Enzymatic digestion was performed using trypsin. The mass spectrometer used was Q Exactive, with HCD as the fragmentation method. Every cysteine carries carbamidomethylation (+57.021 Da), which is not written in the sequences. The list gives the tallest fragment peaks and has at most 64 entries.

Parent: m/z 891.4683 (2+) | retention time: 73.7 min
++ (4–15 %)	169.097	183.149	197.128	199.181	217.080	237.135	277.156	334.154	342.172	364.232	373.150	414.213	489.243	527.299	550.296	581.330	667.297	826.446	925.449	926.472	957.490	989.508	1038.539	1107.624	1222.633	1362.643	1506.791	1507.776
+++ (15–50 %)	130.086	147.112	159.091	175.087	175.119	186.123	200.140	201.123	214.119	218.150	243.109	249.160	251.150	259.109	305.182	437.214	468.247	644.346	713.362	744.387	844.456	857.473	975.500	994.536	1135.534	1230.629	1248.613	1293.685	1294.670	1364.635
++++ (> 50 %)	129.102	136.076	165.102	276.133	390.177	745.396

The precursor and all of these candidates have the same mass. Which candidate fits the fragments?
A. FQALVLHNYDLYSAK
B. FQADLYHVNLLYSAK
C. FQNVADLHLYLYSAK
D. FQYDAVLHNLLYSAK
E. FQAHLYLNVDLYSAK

Answer: C

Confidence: 0.99
Labelled peaks:
129.10  y1-H2O
130.09  y1-NH3
136.08  immonium Y
147.11  y1
186.12  internal-NV-CO
200.14  y2-H2O
201.12  y2-NH3
214.12  internal-NV
218.15  y2
243.11  internal-QN
249.16  internal-LY-CO
251.15  internal-LH
259.11  b2-NH3
276.13  b2
277.16  internal-LY
305.18  y3
364.23  internal-LHL
373.15  b3-NH3
390.18  b3
414.21  internal-HLY
437.21  internal-ADLH
468.25  y4
489.24  b4
527.30  internal-LHLY
581.33  y5
744.39  y6
745.40  y13-NH3²⁺
857.47  y7
925.45  b8
994.54  y8
1038.54  b9
1107.62  y9
1222.63  y10
1293.69  y11
1506.79  y13